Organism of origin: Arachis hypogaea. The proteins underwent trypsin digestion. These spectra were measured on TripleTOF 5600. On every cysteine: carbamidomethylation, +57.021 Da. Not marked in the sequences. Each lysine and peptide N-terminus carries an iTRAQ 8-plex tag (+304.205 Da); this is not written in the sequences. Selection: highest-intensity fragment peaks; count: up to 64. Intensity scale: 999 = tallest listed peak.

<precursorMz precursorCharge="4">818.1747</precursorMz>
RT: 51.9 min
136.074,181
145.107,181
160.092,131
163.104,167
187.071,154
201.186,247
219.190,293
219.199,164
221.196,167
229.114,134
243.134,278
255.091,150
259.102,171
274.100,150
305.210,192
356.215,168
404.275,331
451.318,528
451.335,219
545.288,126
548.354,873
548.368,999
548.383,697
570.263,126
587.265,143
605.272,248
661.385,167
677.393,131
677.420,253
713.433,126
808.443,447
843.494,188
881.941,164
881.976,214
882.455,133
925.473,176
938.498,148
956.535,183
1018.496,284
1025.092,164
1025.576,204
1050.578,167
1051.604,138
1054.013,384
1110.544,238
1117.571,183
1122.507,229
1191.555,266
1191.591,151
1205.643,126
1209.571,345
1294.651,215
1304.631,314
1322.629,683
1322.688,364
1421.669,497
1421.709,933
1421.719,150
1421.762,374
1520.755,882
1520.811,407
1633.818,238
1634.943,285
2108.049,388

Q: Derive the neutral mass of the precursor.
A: The expression (m/z − 1.00728) × 4 evaluates to 3268.670 Da.

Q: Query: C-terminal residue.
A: Lysine, i.e. K.

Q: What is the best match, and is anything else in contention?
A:
- RTQDSDDSLVVLESGEALLEMEPK | 99%

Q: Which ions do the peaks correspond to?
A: y(2) 548.368, b(9) 1322.629, y(1) 451.318, y(4) 808.443, b(11) 1520.811, b(17)^2+ 1054.013, b(8) 1209.571, b(9)-H2O 1304.631, b(16)^2+ 1018.496, b(8)-H2O 1191.555, y(3) 677.420, a(9) 1294.651, b(13)^2+ 881.976, cleaved tag 305.210, b(14)^2+ 925.473, internal-LLE 356.215, y(6) 1050.578, b(10) 1421.719, internal-ESG 274.100